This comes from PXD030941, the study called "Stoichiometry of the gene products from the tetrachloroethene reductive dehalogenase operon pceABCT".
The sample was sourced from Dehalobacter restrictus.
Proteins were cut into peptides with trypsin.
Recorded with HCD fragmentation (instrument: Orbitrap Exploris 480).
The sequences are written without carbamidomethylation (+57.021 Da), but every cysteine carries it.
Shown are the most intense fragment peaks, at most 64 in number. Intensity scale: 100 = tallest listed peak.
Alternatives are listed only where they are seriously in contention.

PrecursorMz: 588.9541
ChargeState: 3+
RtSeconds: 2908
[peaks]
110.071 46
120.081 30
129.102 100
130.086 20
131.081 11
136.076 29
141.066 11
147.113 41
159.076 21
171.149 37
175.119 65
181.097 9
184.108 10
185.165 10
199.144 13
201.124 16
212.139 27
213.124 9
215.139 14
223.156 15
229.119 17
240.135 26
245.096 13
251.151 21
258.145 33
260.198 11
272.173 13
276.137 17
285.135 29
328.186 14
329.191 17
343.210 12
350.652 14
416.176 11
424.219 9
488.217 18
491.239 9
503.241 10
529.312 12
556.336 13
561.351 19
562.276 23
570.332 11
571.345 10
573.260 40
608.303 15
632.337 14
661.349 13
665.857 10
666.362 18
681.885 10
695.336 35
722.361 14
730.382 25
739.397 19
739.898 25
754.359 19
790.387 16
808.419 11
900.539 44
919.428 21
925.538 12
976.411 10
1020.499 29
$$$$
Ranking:
  GTVPM[+15.9949]KDPDLSGEFQK (good)
Modified residues: oxidation on M5 | Precursor error: +0.3 ppm | Explained intensity: 34% | Bonds covered: 7 of 15 | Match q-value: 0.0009 | Precursor neutral mass: 1763.840 Da | Order taken from the database: G1-T2, P4-D7, P8-D9, G12-Q15
Peak annotations: 120.081 imm(F), 129.102 y1-H2O, 130.086 y1-NH3, 131.081 a2, 141.066 b2-H2O, 147.113 y1, 159.076 b2, 240.135 b3-H2O, 258.145 b3, 488.217 int(PM[+15.9949]KD), 503.241 y13+++, 608.303 y5, 695.336 y6, 722.361 y13-CH4SO++, 754.359 y13++, 808.419 y7, 1020.499 y9